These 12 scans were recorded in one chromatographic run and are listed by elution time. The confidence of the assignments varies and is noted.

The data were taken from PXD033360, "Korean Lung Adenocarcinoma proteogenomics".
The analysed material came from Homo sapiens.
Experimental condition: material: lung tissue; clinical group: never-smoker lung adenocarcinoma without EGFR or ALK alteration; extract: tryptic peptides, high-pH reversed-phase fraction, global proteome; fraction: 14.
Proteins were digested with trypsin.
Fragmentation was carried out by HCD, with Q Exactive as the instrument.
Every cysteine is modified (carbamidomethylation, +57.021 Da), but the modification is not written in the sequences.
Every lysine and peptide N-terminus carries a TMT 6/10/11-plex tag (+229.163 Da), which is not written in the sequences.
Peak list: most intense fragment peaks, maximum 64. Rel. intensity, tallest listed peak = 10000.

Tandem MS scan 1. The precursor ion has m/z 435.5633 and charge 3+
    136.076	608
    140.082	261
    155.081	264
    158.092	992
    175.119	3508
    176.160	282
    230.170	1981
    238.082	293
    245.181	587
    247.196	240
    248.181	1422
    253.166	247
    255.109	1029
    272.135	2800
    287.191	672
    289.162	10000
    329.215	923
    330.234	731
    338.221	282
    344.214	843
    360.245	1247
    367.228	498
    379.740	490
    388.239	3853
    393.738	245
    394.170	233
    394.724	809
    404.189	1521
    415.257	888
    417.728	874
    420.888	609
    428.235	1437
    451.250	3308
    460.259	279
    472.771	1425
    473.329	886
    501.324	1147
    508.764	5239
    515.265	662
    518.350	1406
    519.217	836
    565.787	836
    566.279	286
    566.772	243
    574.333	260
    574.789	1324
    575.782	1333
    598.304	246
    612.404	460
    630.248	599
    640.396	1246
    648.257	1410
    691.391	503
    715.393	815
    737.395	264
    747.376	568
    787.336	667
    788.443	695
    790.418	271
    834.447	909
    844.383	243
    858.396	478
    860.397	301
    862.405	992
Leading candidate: GTLREDDNR
ID confidence: confident, 99%
Organism: Homo sapiens
Precursor neutral mass: 1303.668 Da
Residues whose order the peaks leave open: none
Peak labels:
* 158.092 = y1-NH3
* 175.119 = y1
* 230.170 = whole tag
* 272.135 = y2-NH3
* 287.191 = b1
* 289.162 = y2
* 329.215 = b4^2
* 360.245 = a2
* 388.239 = b2
* 393.738 = b5^2
* 394.170 = y6-NH3^2
* 404.189 = y3
* 451.250 = b6^2
* 473.329 = a3
* 501.324 = b3
* 508.764 = b7^2
* 519.217 = y4
* 565.787 = b8^2
* 630.248 = y5-H2O
* 640.396 = b4-NH3
* 648.257 = y5
* 787.336 = y6-NH3

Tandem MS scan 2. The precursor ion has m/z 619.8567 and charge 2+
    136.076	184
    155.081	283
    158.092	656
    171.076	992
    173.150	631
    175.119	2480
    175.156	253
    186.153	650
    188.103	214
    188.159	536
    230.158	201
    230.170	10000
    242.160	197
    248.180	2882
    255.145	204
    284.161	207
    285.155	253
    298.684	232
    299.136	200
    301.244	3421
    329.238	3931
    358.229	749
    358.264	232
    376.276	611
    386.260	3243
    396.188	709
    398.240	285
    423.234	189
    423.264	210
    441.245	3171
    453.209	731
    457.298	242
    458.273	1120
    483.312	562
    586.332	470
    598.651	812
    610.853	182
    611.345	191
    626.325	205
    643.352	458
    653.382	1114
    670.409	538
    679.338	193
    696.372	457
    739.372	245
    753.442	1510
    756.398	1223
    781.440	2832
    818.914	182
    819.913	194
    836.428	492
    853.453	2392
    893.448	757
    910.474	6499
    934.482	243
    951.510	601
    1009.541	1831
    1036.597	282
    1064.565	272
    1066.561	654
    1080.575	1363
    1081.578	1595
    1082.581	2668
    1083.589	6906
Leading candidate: VGPP(ox)GQP(ox)GLR
ID confidence: leaning, 75%
Precursor neutral mass: 1237.699 Da
Peak labels:
* 155.081 = int GP
* 158.092 = y1-NH3
* 171.076 = int P(ox)G
* 175.119 = y1
* 230.170 = whole tag
* 284.161 = int P(ox)GL
* 285.155 = y5-NH3^2
* 299.136 = int P(ox)GQ
* 301.244 = a1
* 329.238 = b1
* 358.264 = a2
* 386.260 = b2
* 396.188 = int PP(ox)GQ
* 441.245 = y4-NH3
* 458.273 = y4
* 483.312 = b3
* 586.332 = y5
* 610.853 = parent-H2O^2
* 611.345 = parent-NH3^2
* 626.325 = y6-NH3
* 643.352 = y6
* 653.382 = b5
* 739.372 = y7-NH3
* 753.442 = a6
* 756.398 = y7
* 781.440 = b6
* 836.428 = y8-NH3
* 853.453 = y8
* 893.448 = y9-NH3
* 910.474 = y9
* 934.482 = b8-NH3
* 951.510 = b8

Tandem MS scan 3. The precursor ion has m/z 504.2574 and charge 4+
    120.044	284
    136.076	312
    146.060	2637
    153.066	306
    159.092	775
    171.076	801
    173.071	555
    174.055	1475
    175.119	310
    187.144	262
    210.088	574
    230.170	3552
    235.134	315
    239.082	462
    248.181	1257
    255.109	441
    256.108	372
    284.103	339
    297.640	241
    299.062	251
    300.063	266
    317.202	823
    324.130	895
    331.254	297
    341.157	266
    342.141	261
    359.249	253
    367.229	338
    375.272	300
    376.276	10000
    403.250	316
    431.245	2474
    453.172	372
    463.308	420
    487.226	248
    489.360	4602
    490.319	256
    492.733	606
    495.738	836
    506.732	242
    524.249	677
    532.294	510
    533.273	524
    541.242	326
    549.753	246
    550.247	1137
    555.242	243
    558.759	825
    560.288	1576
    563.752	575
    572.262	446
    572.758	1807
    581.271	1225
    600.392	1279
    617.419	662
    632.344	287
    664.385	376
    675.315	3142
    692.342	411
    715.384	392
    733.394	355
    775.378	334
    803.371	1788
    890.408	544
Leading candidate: SNEDQSM(ox)GNWQIK selected as M+3
ID confidence: fairly confident, 90%
Not ruled out: SNEDQSMGNW(ox)QIK selected as M+3, doubtful, 10%
Too few site-determining ions to place the modification firmly.
Organism: Homo sapiens
Precursor neutral mass: 2013.000 Da (M+3 peak)
Residues whose order the peaks leave open: M7-W10
Peak labels, assuming the first:
* 159.092 = immonium W
* 230.170 = whole tag
* 317.202 = b1
* 359.249 = y1-NH3
* 376.276 = y1
* 403.250 = a2
* 431.245 = b2
* 489.360 = y2
* 532.294 = a3
* 560.288 = b3
* 600.392 = y3-NH3
* 617.419 = y3
* 675.315 = b4
* 775.378 = a5
* 803.371 = b5
* 890.408 = b6

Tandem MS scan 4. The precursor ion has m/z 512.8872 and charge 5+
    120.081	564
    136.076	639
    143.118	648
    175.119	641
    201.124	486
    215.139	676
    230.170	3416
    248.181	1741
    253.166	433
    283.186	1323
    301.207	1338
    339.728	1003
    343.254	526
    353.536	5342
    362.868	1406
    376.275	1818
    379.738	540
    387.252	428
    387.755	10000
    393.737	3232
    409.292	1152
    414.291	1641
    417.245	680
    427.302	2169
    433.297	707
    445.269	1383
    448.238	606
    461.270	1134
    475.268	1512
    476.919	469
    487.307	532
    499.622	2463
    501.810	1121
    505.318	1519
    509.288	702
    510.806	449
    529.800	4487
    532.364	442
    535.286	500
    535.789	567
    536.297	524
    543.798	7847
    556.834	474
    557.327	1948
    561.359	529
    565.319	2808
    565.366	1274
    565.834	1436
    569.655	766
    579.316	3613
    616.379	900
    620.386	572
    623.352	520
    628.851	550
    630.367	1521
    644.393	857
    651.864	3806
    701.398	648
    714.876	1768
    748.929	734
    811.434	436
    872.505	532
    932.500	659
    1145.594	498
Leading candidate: ALTDRYHAVGDQLDLREK selected as M+2
ID confidence: confident, 99%
Organism: Homo sapiens
Precursor neutral mass: 2559.400 Da (M+2 peak)
Residues whose order the peaks leave open: T3-D4, L15-R16
Peak labels:
* 136.076 = immonium Y
* 215.139 = int LT
* 230.170 = whole tag
* 253.166 = y2^2
* 301.207 = b1
* 362.868 = b7^3
* 376.275 = y1
* 387.755 = y4^2
* 393.737 = b5^2
* 414.291 = b2
* 445.269 = y5^2
* 475.268 = b6^2
* 476.919 = b11^3
* 487.307 = y2-H2O
* 501.810 = y6^2
* 505.318 = y2
* 535.286 = b7-NH3^2
* 535.789 = b7-NH3^2+i
* 543.798 = b7^2
* 556.834 = y7-H2O^2
* 557.327 = y7-NH3^2
* 565.834 = y7^2
* 579.316 = b8^2
* 623.352 = y8^2
* 628.851 = b9^2
* 630.367 = b4
* 644.393 = y3-NH3
* 651.864 = y9^2
* 701.398 = y10^2
* 714.876 = b11^2
* 872.505 = y5-NH3
* 932.500 = b6-NH3

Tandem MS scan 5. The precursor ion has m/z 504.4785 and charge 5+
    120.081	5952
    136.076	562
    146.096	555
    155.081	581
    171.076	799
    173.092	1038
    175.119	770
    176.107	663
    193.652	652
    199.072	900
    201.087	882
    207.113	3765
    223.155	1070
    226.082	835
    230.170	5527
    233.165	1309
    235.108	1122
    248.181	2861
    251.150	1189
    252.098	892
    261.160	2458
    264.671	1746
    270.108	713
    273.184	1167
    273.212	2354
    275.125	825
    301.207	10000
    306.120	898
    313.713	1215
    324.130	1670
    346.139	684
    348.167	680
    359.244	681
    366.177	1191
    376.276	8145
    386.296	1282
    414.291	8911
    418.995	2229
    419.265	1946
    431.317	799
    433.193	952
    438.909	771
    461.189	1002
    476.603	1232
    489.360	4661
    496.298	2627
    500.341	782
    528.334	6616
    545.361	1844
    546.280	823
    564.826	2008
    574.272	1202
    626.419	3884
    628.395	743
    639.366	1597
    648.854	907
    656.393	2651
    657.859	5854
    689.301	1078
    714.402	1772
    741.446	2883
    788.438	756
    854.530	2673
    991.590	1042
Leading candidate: ALNQAESFIGEHHLDHLK selected as M+1
ID confidence: confident, 99%
Organism: Homo sapiens
Precursor neutral mass: 2517.356 Da (M+1 peak)
Residues whose order the peaks leave open: A5-F8, G10-E11
Peak labels:
* 120.081 = immonium F
* 173.092 = int AE-CO
* 201.087 = int AE
* 207.113 = int SF-CO
* 223.155 = int HL-CO
* 230.170 = whole tag
* 233.165 = int FI-CO
* 235.108 = int SF
* 251.150 = int HL
* 261.160 = int FI
* 273.212 = a1
* 275.125 = int HH
* 301.207 = b1
* 306.120 = int GEH-H2O
* 313.713 = y3^2
* 324.130 = int GEH
* 366.177 = int HLD
* 376.276 = y1
* 386.296 = a2
* 414.291 = b2
* 438.909 = y9^3
* 461.189 = int GEHH
* 476.603 = y10^3
* 489.360 = y2
* 496.298 = y6^2
* 500.341 = a3
* 528.334 = b3
* 564.826 = y7^2
* 626.419 = y3
* 628.395 = a4
* 639.366 = b4-NH3
* 648.854 = y9-H2O^2
* 656.393 = b4
* 657.859 = y9^2
* 714.402 = y10^2
* 741.446 = y4
* 854.530 = y5
* 991.590 = y6

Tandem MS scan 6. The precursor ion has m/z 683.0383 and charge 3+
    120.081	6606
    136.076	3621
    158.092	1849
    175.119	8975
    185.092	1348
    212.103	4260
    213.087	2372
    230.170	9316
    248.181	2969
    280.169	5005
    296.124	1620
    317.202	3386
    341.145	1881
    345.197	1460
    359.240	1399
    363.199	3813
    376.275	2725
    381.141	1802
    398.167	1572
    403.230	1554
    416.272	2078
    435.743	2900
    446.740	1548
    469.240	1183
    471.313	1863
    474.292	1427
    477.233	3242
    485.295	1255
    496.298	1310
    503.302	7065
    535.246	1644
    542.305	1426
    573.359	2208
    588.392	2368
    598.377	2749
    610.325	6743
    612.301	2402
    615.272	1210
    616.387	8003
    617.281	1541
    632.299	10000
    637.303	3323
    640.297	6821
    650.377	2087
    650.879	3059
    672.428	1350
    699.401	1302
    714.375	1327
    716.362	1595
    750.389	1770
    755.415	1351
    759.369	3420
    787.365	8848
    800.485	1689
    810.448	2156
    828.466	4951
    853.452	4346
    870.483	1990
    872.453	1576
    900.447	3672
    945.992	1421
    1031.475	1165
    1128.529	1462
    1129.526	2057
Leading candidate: SVSLPDTTFPVDRVER
ID confidence: confident, 99%
Organism: Homo sapiens
Precursor neutral mass: 2046.093 Da
Residues whose order the peaks leave open: P5-D6, T7-F9, P10-D12, V14-E15
Peak labels:
* 120.081 = immonium F
* 158.092 = y1-NH3
* 175.119 = y1
* 230.170 = whole tag
* 280.169 = y4^2
* 317.202 = b1
* 403.230 = y3
* 416.272 = b2
* 435.743 = y7^2
* 485.295 = b3-H2O
* 503.302 = b3
* 542.305 = y4-NH3
* 588.392 = a4
* 598.377 = b4-H2O
* 610.325 = y10^2
* 616.387 = b4
* 716.362 = y12^2
* 755.415 = y6-H2O
* 810.448 = b6-H2O
* 828.466 = b6
* 853.452 = y7-NH3
* 870.483 = y7

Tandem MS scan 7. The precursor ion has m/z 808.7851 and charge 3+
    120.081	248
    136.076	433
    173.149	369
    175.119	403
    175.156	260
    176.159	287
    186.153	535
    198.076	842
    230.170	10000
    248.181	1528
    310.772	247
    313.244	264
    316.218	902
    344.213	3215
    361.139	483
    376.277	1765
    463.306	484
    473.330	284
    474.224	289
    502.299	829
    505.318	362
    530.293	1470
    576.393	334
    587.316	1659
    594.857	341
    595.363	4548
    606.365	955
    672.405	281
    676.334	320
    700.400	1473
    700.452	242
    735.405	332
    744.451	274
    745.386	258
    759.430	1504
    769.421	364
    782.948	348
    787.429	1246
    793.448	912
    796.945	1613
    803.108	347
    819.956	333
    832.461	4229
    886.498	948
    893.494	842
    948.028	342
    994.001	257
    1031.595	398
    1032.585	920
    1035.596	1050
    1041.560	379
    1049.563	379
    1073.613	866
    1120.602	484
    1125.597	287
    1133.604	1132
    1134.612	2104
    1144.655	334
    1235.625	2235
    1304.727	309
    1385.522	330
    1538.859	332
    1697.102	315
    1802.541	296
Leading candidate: NWGLSVYADKPETT(fo)K
ID confidence: fairly confident, 85%
Organism: Homo sapiens
Precursor neutral mass: 2423.333 Da
Residues whose order the peaks leave open: none
Peak labels:
* 136.076 = immonium Y
* 230.170 = whole tag
* 316.218 = a1
* 344.213 = b1
* 376.277 = y1
* 502.299 = a2
* 505.318 = y2
* 530.293 = b2
* 587.316 = b3
* 595.363 = y6^2
* 606.365 = y3
* 672.405 = a4
* 700.400 = b4
* 735.405 = y4
* 759.430 = a5
* 769.421 = b5-H2O
* 787.429 = b5
* 796.945 = b10^2
* 803.108 = parent-NH3^3
* 832.461 = y5
* 886.498 = b6
* 948.028 = y13^2
* 1049.563 = b7
* 1120.602 = b8
* 1235.625 = b9
* 1538.859 = y9

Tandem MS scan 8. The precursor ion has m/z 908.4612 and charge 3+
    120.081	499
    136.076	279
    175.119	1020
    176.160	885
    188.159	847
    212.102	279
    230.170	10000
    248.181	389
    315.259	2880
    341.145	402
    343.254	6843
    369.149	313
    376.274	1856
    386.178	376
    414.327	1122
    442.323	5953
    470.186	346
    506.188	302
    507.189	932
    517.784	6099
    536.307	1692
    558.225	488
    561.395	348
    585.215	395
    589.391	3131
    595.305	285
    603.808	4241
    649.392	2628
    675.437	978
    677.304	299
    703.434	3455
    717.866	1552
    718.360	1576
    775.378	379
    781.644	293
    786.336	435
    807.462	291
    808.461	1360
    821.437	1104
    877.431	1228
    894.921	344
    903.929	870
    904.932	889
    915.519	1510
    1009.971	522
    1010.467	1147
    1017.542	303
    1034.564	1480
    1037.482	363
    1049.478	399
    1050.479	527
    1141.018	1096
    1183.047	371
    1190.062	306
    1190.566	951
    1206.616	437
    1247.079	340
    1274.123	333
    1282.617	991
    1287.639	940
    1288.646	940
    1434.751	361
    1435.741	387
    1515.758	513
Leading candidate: LVFNPDQEDLDGDGRGDICK selected as M+2
ID confidence: confident, 99%
Organism: Homo sapiens
Precursor neutral mass: 2722.362 Da (M+2 peak)
Residues whose order the peaks leave open: P5-D6, Q7-E8, L10-D11, G12-D13, G14-R15, G16-D17
Peak labels:
* 120.081 = immonium F
* 212.102 = int NP
* 230.170 = whole tag
* 315.259 = a1
* 341.145 = int PDQ
* 343.254 = b1
* 376.274 = y1
* 386.178 = int GDGR
* 414.327 = a2
* 442.323 = b2
* 470.186 = int PDQE
* 517.784 = y7^2
* 536.307 = y2
* 561.395 = a3
* 585.215 = int PDQED
* 589.391 = b3
* 603.808 = y9^2
* 649.392 = y3
* 675.437 = a4
* 703.434 = b4
* 717.866 = y11^2
* 775.378 = y12^2
* 821.437 = y5
* 894.921 = y14-H2O^2
* 903.929 = y14^2
* 915.519 = b6
* 1009.971 = y16^2
* 1010.467 = y16^2+i
* 1017.542 = y7-NH3
* 1034.564 = y7
* 1190.062 = y19^2
* 1190.566 = y19^2+i
* 1206.616 = y9
* 1287.639 = b9
* 1288.646 = b9+i
* 1515.758 = b11

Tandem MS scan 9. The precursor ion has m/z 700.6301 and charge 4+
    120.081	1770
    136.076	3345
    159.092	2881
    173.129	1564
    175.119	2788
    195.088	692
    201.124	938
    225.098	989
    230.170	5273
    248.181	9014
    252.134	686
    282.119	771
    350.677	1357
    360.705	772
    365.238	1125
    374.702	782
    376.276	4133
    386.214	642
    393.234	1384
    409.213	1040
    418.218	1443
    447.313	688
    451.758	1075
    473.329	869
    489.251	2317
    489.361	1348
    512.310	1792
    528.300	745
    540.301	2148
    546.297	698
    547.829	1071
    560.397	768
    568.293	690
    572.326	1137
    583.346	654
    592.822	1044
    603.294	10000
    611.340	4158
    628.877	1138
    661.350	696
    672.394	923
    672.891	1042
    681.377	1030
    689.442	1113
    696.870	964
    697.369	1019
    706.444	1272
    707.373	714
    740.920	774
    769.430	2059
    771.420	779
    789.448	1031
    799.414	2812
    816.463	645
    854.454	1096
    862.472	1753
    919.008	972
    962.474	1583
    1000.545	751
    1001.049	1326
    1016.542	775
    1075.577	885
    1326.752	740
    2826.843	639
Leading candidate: SGDNPVYIWGHSLGTGVATNLVRR selected as M+1
ID confidence: fairly confident, 90%
Organism: Homo sapiens
Precursor neutral mass: 2798.491 Da (M+1 peak)
Residues whose order the peaks leave open: S1-D3, P5-V6, L13-R23
Peak labels:
* 136.076 = immonium Y
* 159.092 = immonium W
* 175.119 = y1
* 230.170 = whole tag
* 282.119 = int GHS
* 489.251 = b3
* 603.294 = b4
* 628.877 = y12^2
* 672.394 = y13^2
* 672.891 = y13^2+i
* 740.920 = y14^2
* 769.430 = y15^2
* 771.420 = a6
* 799.414 = b6
* 862.472 = y16^2
* 919.008 = y17^2
* 962.474 = b7
* 1000.545 = y18^2
* 1001.049 = y18^2+i
* 1326.752 = y13-NH3

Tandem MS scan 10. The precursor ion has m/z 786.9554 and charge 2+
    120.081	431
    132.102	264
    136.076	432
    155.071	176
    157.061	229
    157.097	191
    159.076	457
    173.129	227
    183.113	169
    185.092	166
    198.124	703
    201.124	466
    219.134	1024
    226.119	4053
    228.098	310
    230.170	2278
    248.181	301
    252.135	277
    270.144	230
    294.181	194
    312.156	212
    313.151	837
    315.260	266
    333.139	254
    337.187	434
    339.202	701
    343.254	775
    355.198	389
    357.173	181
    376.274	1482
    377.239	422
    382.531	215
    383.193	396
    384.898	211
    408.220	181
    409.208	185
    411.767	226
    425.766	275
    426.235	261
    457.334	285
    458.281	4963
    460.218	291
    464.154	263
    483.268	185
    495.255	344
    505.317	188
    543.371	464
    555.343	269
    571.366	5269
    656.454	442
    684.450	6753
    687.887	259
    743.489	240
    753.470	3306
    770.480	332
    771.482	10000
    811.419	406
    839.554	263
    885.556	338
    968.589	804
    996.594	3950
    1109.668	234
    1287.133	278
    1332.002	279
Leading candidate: LDIISPQLSSASL
ID confidence: confident, 99%
Organism: Homo sapiens
Precursor neutral mass: 1571.896 Da
Residues whose order the peaks leave open: P6-Q7, S9-A11
Peak labels:
* 132.102 = y1
* 157.097 = int SP-CO
* 159.076 = int SA
* 185.092 = int SP
* 198.124 = int PQ-CO
* 201.124 = y2-H2O
* 219.134 = y2
* 226.119 = int PQ
* 230.170 = whole tag
* 313.151 = int SPQ
* 315.260 = a1
* 333.139 = int SSAS
* 339.202 = int PQL
* 343.254 = b1
* 426.235 = int ISPQ
* 458.281 = b2
* 543.371 = a3
* 571.366 = b3
* 656.454 = a4
* 684.450 = b4
* 743.489 = a5
* 753.470 = b5-H2O
* 771.482 = b5
* 996.594 = b7
* 1109.668 = b8

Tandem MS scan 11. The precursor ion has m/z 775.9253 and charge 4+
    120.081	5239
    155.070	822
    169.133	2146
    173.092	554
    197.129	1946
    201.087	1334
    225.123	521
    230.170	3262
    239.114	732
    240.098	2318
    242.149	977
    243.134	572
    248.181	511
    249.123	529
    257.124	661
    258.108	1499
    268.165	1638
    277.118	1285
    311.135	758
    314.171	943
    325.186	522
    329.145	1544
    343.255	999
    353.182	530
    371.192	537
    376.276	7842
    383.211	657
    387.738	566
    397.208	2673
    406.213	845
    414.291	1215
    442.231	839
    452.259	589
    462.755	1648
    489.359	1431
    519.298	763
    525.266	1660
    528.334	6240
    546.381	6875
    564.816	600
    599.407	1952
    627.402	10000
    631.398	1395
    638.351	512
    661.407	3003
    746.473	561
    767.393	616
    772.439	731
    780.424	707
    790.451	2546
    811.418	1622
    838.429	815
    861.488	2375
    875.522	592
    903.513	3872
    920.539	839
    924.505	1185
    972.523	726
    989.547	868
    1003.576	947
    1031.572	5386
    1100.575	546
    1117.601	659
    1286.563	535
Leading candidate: LANVFEQPVAEQIEAIQQAEDGLK selected as M+2
ID confidence: confident, 98%
Organism: Homo sapiens
Precursor neutral mass: 3099.672 Da (M+2 peak)
Residues whose order the peaks leave open: F5-E6, P8-I16
Peak labels:
* 120.081 = immonium F
* 169.133 = int PV-CO
* 173.092 = int AE-CO
* 197.129 = int PV
* 201.087 = int AE
* 225.123 = int IE-H2O
* 230.170 = whole tag
* 240.098 = int EQ-H2O
* 242.149 = int QI
* 243.134 = int IE
* 249.123 = int FE-CO
* 257.124 = int QQ
* 258.108 = int EQ
* 268.165 = int PVA
* 277.118 = int FE
* 311.135 = int AEQ-H2O
* 314.171 = int IEA
* 325.186 = int QPV
* 329.145 = int AEQ
* 343.255 = b1
* 353.182 = int EQI-H2O
* 371.192 = int EQI
* 376.276 = y1
* 397.208 = int PVAE
* 414.291 = b2
* 442.231 = int AEQI
* 489.359 = y2
* 525.266 = int PVAEQ
* 528.334 = b3
* 546.381 = y3
* 599.407 = a4
* 627.402 = b4
* 638.351 = int PVAEQI
* 661.407 = y4
* 790.451 = y5
* 861.488 = y6
* 875.522 = a6
* 903.513 = b6
* 972.523 = y7-NH3
* 989.547 = y7
* 1003.576 = a7
* 1031.572 = b7
* 1100.575 = y8-NH3
* 1117.601 = y8

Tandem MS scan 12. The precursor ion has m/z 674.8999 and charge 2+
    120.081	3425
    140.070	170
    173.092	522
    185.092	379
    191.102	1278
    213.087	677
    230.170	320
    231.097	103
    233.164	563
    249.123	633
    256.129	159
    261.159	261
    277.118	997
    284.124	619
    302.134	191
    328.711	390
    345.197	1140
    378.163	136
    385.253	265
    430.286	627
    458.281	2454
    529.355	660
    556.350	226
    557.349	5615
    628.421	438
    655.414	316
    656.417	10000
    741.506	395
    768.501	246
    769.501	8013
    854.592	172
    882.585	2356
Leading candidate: DLVVLLFETA
ID confidence: confident, 99%
Precursor neutral mass: 1347.785 Da
Residues whose order the peaks leave open: F7-E8, T9-A10
Peak labels:
* 120.081 = immonium F
* 173.092 = y2-H2O
* 191.102 = y2
* 213.087 = int ET-H2O
* 230.170 = whole tag
* 231.097 = int ET
* 233.164 = int LF-CO
* 249.123 = int FE-CO
* 261.159 = int LF
* 277.118 = int FE
* 302.134 = y3-H2O
* 345.197 = b1
* 378.163 = int FET
* 430.286 = a2
* 458.281 = b2
* 529.355 = a3
* 557.349 = b3
* 628.421 = a4
* 656.417 = b4
* 741.506 = a5
* 769.501 = b5
* 854.592 = a6
* 882.585 = b6